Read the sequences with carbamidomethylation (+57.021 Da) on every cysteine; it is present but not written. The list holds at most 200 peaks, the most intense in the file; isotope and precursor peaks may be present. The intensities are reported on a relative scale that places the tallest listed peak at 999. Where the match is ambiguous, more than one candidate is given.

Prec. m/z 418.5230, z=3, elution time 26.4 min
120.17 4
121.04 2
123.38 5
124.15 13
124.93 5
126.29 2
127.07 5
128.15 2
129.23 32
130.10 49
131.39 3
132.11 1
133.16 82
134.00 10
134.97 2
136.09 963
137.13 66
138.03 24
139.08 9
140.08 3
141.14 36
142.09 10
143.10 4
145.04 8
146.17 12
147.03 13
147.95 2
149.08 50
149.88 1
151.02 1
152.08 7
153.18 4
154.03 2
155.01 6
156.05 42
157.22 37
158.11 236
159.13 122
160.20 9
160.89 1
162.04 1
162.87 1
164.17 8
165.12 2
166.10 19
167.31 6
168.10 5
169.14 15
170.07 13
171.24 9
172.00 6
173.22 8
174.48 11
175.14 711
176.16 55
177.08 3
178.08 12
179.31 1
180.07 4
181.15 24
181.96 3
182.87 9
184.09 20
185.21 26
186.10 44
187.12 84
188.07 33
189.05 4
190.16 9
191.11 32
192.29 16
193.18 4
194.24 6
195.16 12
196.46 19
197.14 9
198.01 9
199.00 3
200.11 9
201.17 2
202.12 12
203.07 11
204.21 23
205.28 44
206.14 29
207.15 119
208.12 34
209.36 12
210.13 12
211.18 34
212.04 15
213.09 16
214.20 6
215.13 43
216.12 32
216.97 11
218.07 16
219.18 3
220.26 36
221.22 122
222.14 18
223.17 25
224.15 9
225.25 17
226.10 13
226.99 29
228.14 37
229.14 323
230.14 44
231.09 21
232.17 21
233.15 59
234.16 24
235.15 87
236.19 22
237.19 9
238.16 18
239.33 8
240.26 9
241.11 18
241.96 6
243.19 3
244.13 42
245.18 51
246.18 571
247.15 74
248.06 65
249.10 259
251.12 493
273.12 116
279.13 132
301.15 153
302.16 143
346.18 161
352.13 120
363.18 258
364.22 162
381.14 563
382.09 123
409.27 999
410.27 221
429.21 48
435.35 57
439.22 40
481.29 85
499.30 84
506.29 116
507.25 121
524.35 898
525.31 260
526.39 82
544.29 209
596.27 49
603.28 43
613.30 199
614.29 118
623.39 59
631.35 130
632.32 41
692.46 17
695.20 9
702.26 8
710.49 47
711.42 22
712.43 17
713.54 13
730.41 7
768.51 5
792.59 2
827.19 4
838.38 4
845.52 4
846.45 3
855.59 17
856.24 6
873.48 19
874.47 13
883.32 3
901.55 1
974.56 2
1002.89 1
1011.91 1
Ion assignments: y1 (175.14), y2 (246.18), y3 (409.27), y4 (524.35), y5 (623.39), y6 (710.49), b2 (244.13), b3 (381.14), b3++ (191.11), b4 (544.29), b5 (631.35), y1-NH3 (158.11), y2-H2O (228.14), y2-NH3 (229.14), y4-NH3 (507.25), b3-H2O (363.18), b5-H2O (613.30), Imm-Y (136.09), b3 13C (382.09), y3 13C (410.27), y4 13C (525.31), b5 13C (632.32), y6 13C (711.42)
Proposed peptide: DQHYSVDYAR 99%
Mods: none | Theoretical neutral mass: 1252.5473 Da | Precursor mass error: -0.1 ppm | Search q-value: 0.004 | Precursor neutral mass: 1252.547 Da | Order not fixed by the main ion series: D1-Q2

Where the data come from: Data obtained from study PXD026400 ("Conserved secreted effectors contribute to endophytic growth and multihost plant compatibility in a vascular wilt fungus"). The sample under study is from Fusarium oxysporum f. sp. lycopersici 4287. The study looks for fungal effectors (Early Root Compatibility effectors) that Fusarium oxysporum secretes during early growth on host and non-host plant roots. Secreted proteins were profiled by LC-MS/MS from apoplastic fluid of infected tomato roots or from fungal culture filtrate. Only one run, likely a culture filtrate sample, is included here. enzyme=trypsin. Mass spectrometer: LTQ Orbitrap Elite. Fragment m/z values are accurate only to about 0.5.